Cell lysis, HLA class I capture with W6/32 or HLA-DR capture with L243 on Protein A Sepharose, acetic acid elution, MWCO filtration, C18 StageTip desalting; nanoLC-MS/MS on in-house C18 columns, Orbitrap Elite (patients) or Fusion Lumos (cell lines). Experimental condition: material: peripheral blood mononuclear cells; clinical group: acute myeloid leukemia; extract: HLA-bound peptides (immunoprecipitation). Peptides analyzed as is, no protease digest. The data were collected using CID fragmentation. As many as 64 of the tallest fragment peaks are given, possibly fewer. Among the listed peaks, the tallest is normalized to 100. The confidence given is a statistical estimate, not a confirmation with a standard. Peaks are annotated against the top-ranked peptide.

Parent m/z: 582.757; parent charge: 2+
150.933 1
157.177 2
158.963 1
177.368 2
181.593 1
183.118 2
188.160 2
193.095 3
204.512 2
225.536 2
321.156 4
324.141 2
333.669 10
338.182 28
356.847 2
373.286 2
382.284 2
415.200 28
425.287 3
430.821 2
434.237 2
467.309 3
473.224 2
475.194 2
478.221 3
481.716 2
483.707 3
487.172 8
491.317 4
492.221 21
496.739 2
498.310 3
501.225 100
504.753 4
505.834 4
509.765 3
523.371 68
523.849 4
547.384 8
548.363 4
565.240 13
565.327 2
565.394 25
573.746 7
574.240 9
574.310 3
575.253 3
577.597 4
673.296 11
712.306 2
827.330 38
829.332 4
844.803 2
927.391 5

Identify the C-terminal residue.
Tyrosine, written Y.

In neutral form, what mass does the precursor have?
From (m/z − 1.00728) × 2 we get 1163.499 Da.

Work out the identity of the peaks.
- 338.182: y2 +RY
- 673.296: y5 +GYD
- 415.200: y6^2 +R
- 492.221: b4
- 712.306: b6 +GY
- 827.330: b7 +D
- 321.156: y2-17
- 927.391: y7-17
- 475.194: b4-17
- 483.707: b8-17^2
- 193.095: a2
- 573.746: parent-18^2
- 574.240: parent-17^2

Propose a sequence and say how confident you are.
GYDRGYDRY (good)

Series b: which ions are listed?
b4, b6 and b7.

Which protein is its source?
Transformer-2 protein homolog alpha (TRA2A, Q13595), residues 241 to 249.

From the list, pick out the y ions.
y2, y5 and y6.

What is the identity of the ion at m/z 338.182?
The peak at m/z 338.182 is y2: the last 2 residues (RY), charge 1+.